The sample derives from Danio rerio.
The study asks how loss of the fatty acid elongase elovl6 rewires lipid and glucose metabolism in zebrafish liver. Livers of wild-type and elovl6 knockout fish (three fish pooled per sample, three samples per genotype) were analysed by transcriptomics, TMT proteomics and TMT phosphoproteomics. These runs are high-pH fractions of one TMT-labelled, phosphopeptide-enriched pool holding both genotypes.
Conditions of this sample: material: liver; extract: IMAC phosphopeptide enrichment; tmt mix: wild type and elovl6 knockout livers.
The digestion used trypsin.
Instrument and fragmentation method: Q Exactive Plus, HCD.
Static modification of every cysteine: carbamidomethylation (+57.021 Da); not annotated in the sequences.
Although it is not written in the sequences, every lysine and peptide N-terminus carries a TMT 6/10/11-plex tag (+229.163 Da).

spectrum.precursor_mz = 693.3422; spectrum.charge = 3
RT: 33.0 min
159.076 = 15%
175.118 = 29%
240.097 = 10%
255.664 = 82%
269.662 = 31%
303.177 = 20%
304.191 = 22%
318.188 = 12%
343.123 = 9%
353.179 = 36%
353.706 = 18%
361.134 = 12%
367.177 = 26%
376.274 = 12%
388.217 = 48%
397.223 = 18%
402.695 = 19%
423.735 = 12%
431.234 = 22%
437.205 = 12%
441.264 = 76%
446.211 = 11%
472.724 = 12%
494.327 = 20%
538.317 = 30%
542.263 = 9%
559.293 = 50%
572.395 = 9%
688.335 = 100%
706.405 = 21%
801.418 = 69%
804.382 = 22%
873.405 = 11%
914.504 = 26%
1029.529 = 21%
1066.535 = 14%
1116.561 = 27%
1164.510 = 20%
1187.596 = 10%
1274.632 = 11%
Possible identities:
1. AAS(+79.97)PPASASDLIEQQQR, 99%
Modified residues: phosphorylation on S3
Chemical formula: C81[13C]4H142N24[15N]O33P
Theoretical neutral mass: 2077.0044 Da
Share of listed intensity explained: 63%
Cleavages seen: 11 of 16
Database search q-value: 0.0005
Source protein: Striatin-interacting protein 1 homolog (strip1, Q803T2)
Protein positions: 308-324
Ions assigned:
688.335  y5
441.264  b3-H3PO4
801.418  y6
559.293  y4
353.179  internal PPAS
538.317  b4-H3PO4
175.118  y1
1116.561  y9
914.504  y7
804.382  b6
431.234  y3
706.405  b6-H3PO4
1029.529  y8
1164.510  b10
303.177  y2
159.076  internal AS
1066.535  b10-H3PO4
361.134  internal SASD
1274.632  y11
873.405  b7-H2O
1187.596  y10
542.263  y4-NH3